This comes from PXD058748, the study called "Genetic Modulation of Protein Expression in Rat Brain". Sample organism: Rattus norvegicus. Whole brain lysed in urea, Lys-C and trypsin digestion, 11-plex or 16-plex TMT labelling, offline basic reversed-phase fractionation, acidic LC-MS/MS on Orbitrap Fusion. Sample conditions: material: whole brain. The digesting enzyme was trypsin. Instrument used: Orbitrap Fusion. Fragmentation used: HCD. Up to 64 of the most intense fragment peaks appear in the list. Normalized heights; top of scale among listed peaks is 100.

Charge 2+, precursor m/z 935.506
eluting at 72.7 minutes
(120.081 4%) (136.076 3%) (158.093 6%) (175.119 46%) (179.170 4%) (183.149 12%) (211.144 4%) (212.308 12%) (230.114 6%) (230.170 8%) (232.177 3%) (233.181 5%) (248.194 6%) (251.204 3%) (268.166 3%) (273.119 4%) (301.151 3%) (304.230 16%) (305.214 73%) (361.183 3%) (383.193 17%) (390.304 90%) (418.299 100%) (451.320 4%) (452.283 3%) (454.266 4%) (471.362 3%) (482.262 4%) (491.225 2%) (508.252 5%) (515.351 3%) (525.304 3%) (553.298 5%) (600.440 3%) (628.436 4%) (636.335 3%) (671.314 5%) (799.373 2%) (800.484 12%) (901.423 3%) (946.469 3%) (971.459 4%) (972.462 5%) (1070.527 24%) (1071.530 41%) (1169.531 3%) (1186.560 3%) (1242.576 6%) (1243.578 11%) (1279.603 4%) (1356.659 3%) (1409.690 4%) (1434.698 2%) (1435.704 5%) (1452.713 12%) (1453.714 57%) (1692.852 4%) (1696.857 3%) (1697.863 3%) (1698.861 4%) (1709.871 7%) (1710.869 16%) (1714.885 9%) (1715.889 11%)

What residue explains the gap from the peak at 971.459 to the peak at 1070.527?
The step is 99.068; valine (V) has residue mass 99.068 and matches it.

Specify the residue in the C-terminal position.
Arginine, R.

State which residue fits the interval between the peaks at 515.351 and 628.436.
Gap of 113.085 observed, consistent with residue mass 113.084 for leucine or isoleucine (L/I).

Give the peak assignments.
y1 (175.119); y3 (361.183); y4 (508.252); y5 (671.314); y6 (799.373); y8 (971.459); y9 (1070.527); y11 (1242.576); y13 (1452.713); b1 (418.299); b2 (515.351); b3 (628.436); b5 (800.484); y1-NH3 (158.093); y2-NH3 (273.119); y4-NH3 (491.225); y13-H2O (1434.698); a1 (390.304); a3 (600.440); int PI-CO (183.149); int PI (211.144); int TQ (230.114); int PIG (268.166); int ATQ (301.151); int PIGD (383.193); int PIGDV (482.262); int PIGDVA (553.298); imm(F) (120.081); imm(Y) (136.076); intact tag (305.214)

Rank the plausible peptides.
1) [TMTpro]-LPIGDVATQYFADR	almost certain, 99%